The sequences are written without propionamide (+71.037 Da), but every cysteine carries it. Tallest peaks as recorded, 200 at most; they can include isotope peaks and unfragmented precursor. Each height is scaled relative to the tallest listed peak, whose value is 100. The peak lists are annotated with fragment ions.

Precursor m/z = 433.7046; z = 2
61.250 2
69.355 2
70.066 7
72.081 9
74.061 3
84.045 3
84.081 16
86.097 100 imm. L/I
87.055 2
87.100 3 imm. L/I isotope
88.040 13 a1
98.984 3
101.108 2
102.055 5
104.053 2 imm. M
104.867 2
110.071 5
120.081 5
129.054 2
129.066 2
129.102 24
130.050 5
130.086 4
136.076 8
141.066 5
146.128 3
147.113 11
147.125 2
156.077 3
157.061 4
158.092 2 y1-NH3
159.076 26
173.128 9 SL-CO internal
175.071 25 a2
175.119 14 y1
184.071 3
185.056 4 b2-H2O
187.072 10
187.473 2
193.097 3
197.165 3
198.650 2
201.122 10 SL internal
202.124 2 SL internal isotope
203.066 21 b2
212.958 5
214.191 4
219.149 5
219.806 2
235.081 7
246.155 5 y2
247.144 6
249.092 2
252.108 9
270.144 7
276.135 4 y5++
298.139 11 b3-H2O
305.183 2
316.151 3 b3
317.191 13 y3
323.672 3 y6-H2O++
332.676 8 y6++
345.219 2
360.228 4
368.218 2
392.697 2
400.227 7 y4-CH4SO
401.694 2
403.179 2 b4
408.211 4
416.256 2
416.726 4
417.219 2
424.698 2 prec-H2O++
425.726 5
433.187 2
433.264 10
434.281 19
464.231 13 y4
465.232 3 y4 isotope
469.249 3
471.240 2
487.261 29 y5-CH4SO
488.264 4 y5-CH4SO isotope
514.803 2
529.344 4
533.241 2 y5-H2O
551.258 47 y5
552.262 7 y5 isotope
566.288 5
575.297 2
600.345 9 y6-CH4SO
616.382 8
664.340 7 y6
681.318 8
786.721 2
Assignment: DSLSM(+15.99)AAR (high, 99%)
Molecular formula: C33H59N11O14S
Cleavages seen: 6 of 7
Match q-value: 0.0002
Protein's organism: Bos taurus
Observed mass: 865.395 Da
Residues whose order the peaks leave open: D1-S2

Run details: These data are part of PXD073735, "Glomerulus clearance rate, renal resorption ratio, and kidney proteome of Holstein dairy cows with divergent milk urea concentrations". In terms of species, the sample is from Bos taurus. Recorded for this sample: strain: German Holstein; material: kidney cortex and medulla; medium: total mixed ration, 15% crude protein. Enzyme used for proteolysis: trypsin. The experiment used Q Exactive HF as its mass spectrometer.